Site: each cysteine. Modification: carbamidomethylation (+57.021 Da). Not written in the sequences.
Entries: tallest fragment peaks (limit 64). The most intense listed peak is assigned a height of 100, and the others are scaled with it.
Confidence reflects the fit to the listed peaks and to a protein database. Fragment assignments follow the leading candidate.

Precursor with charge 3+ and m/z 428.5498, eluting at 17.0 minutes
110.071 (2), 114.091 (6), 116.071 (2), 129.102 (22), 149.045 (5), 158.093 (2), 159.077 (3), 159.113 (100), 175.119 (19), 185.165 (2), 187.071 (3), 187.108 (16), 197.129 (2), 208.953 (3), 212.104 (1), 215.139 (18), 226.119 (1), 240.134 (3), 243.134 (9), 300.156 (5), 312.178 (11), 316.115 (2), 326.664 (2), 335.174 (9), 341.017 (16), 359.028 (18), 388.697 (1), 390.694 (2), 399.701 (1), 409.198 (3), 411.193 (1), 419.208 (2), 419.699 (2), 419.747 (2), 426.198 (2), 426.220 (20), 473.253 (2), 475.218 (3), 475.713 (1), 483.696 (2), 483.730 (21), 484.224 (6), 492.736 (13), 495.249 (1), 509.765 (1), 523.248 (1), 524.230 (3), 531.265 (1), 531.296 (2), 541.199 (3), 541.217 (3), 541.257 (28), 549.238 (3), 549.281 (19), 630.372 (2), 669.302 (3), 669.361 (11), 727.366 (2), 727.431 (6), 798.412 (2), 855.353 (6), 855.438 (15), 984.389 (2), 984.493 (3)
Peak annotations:
Imm-H 110.071
y1-NH3 158.093
int EG-CO 159.077
a2 159.113
y1 175.119
int EG 187.071
b2 187.108
int LE-CO 215.139
int LE 243.134
int LEG 300.156
y2 312.178
int EGE 316.115
y5-NH3 2+ 326.664
y5 2+ 335.174
y6-H2O 2+ 390.694
y6 2+ 399.701
y3-NH3 409.198
y7-H2O 2+ 419.208
y7-NH3 2+ 419.699
y3 426.220
y8-H2O 2+ 483.730
y8 2+ 492.736
Peptide call: SVLEGEKN[Deamidated]NHR
ID confidence: 95%
Molecular formula: C52H86N18O20; Calculated mass: 1282.6266 Da; Error: +0.8 ppm; Cleavages seen: 7 of 10; Neutral mass: 1282.628 Da

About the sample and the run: Sampled organism(s): Homo sapiens. Fragmentation used: HCD.